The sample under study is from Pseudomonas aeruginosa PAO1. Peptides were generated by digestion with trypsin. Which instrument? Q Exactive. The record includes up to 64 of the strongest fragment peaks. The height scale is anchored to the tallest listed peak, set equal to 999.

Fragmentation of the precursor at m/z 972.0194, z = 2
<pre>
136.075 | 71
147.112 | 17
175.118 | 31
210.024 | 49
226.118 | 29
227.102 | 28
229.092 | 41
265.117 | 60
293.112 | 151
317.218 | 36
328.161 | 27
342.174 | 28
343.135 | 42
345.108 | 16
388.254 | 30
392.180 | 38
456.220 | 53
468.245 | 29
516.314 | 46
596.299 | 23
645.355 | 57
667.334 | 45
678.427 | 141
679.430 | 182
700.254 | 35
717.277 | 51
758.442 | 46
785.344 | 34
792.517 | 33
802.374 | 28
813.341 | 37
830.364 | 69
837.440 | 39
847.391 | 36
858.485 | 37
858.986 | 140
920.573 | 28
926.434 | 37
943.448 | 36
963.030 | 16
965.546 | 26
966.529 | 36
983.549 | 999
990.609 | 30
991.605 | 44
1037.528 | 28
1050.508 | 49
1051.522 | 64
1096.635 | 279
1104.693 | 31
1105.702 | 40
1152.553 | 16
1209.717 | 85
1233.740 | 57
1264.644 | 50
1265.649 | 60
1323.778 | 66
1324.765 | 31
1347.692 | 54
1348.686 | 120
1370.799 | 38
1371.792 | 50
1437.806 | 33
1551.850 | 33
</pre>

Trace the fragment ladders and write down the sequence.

Precursor record: m/z 972.0194 | charge 2+ | neutral mass 1942.024 Da.

The y-ion series, read from the C-terminus, with a start of 19.018 (water plus a proton):
y1 147.112: +128.094 = K
y3 317.218: +170.106 = perhaps A + V, or G + L/I (order unknown)
y4 388.254: +71.036 = A
y5 516.314: +128.060 = Q
y6 645.355: +129.041 = E
y7 758.442: +113.087 = L/I
y9 983.549: +225.107 = perhaps P + Q (order unknown)
y10 1096.635: +113.086 = L/I
y11 1209.717: +113.082 = L/I
y13 1437.806: +228.089 = perhaps M + P, or N + N (order unknown)
y14 1551.850: +114.044 = N
Going from the last y ion to the whole peptide (MH+): 391.18 = a stretch of undetermined residues

We read the b series from the N-terminus, starting from a proton (1.007):
b2 293.112: +292.105 = perhaps E + Y (order unknown)
b3 392.180: +99.068 = V
b ion 847.391: +455.211 = a stretch of undetermined residues

Together the steps give [gap 292.105]VN[gap 228.089]LL[gap 225.107]LEQA[gap 170.106]K, with each open stretch written as its mass. Mass does not tell L from I, so L stands for either.

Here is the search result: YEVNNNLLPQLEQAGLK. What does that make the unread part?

YE accounts for the 292.105 gap (calc. 292.106).
NN accounts for the 228.089 gap (calc. 228.086).
PQ accounts for the 225.107 gap (calc. 225.111).
GL accounts for the 170.106 gap (calc. 170.106).
Its calculated mass is 1942.016 Da, and the precursor gives 1942.024.

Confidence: secure, 99%
Explained peaks:
983.549: y9
1096.635: y10
293.112: b2
1209.717: y11
136.075: Imm-Y
830.364: b7-17
265.117: a2
645.355: y6
456.220: NNNL internal
717.277: b6-17
516.314: y5
758.442: y7
667.334: PQLEQA internal
343.135: NNN internal
229.092: NN internal
392.180: b3
847.391: b7
966.529: y9-17
943.448: b8-17
317.218: y3
1437.806: y13
1551.850: y14
388.254: y4
226.118: PQ internal
468.245: PQLE internal
342.174: NNL internal
328.161: VNN internal
965.546: y9-18
596.299: PQLEQ internal
147.112: y1